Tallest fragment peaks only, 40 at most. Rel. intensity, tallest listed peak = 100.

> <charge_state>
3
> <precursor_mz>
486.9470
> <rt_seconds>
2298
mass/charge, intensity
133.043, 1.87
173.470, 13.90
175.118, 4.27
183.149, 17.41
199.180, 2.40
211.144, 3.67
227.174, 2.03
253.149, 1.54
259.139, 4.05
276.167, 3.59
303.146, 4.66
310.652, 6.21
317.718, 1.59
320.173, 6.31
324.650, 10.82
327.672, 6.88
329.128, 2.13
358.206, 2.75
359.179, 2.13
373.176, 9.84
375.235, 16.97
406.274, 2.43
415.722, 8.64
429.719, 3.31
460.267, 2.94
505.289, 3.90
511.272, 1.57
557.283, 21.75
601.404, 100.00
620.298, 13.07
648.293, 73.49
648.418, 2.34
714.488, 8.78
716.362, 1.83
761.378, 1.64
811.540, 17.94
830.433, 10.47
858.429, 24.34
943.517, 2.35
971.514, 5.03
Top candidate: YRPAC(cam)PIILVTR [0.99]
PTMs: carbamidomethylation on C5
Elemental formula: C66H111N19O16S
Calculated monoisotopic mass: 1457.8177 Da
Precursor error: +1.0 ppm
Share of listed intensity explained: 82%
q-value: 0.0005
Measured neutral mass: 1457.819 Da
Annotated peaks: 601.404: y(5)+ | 648.293: b(5)+ | 858.429: b(7)+ | 811.540: y(7)+ | 183.149: internal PI-CO | 375.235: y(3)+ | 620.298: a(5)+ | 324.650: b(5)++ | 830.433: a(7)+ | 373.176: b(6)++ | 714.488: y(6)+ | 320.173: b(2)+ | 971.514: b(8)+ | 303.146: b(2)-NH3+ | 175.118: y(1)+ | 259.139: y(2)-NH3+ | 211.144: internal PI | 276.167: y(2)+ | 429.719: b(7)++ | 358.206: y(3)-NH3+ | 406.274: y(7)++ | 199.180: internal II-CO | 943.517: a(8)+ | 329.128: internal PAC(cam) | 227.174: internal II | 133.043: immonium C(cam)

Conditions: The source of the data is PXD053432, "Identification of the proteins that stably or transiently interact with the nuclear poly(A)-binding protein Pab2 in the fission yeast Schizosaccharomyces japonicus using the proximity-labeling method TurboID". The sample was sourced from Schizosaccharomyces japonicus. Proteins were cut into peptides with trypsin. MS2 spectra: HCD, acquired on Orbitrap Fusion.